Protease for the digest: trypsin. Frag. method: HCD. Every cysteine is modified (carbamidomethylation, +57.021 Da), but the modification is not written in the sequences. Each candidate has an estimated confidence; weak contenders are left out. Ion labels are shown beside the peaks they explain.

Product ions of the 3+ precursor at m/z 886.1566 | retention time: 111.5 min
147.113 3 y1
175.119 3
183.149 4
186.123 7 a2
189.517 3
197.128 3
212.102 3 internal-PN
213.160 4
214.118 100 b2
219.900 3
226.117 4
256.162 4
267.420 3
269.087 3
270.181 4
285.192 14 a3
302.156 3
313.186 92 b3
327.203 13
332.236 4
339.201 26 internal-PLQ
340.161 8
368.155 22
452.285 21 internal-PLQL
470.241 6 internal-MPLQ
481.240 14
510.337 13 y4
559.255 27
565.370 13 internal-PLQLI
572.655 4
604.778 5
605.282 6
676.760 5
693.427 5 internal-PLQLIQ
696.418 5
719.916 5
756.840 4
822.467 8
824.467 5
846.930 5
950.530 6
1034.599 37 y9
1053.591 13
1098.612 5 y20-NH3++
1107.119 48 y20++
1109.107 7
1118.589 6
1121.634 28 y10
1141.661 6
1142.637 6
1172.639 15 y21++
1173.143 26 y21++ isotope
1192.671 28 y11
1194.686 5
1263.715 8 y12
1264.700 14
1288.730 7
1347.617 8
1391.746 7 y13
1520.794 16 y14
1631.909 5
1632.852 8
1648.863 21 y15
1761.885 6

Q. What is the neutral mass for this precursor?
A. 2655.448 Da, obtained as 3 × (m/z − 1.00728).

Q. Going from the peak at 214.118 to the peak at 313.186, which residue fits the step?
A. Taking the difference yields 99.068, in agreement with valine (V), residue mass 99.068.

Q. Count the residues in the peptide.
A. Peptide length = 24 residues.

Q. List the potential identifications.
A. (carb)-AVVMPLQLIQEQAASPNAEIHILK (very high, 99%)

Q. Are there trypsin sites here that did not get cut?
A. No.

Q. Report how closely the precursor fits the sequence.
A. Taking 886.1545 as the calculated m/z, the error equals +2.3 ppm.

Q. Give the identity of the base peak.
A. m/z 214.118: b2, the first 2 residues (AV), charge 1+.